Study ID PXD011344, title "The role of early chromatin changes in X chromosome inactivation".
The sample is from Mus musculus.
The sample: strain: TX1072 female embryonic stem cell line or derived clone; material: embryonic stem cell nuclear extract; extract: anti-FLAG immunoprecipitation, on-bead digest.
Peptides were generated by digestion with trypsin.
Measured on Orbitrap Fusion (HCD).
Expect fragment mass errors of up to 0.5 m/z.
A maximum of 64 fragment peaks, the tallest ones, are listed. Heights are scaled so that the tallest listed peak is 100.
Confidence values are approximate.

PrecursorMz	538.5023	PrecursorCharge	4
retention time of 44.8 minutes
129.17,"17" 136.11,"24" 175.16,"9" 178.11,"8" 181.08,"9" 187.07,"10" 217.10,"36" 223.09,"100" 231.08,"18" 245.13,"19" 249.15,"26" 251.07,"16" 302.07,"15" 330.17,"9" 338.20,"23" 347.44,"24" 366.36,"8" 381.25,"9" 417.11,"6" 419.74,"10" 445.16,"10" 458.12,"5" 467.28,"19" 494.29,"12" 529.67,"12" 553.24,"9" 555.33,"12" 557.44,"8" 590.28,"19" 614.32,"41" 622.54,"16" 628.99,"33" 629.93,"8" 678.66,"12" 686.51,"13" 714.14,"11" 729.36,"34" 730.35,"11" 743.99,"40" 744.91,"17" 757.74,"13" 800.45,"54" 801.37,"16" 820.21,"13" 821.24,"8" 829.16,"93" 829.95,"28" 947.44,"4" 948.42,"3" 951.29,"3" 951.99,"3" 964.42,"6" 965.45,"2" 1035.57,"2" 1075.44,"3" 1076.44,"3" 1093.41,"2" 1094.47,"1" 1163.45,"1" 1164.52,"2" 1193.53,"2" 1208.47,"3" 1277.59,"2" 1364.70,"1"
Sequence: SYDEGLDDYREDAKLSFK
Est. probability: 99%
Alternative assignments: none close
PTMs: none; Calculated monoisotopic mass: 2149.9804 Da; Precursor error: -0.1 ppm; Matched intensity: 55%; Bonds covered: 12 of 17; Observed mass: 2149.980 Da; Residues whose order the peaks leave open: S1-Y2, R10-D12, S16-K18
Peak labels: 381.25 (y3); 494.29 (y4); 622.54 (y5); 347.44 (y6++); 628.99 (y10++); 419.74 (y10+++); 686.51 (y11++); 458.12 (y11+++); 743.99 (y12++); 800.45 (y13++); 829.16 (y14++); 951.29 (y16++); 251.07 (b2); 366.36 (b3); 529.67 (b9++); 729.36 (b12++); 129.17 (y1-H2O); 1076.44 (y9-NH3); 223.09 (a2); 338.20 (a3); 553.24 (y14+++ or b14+++); 136.11 (imm. Y)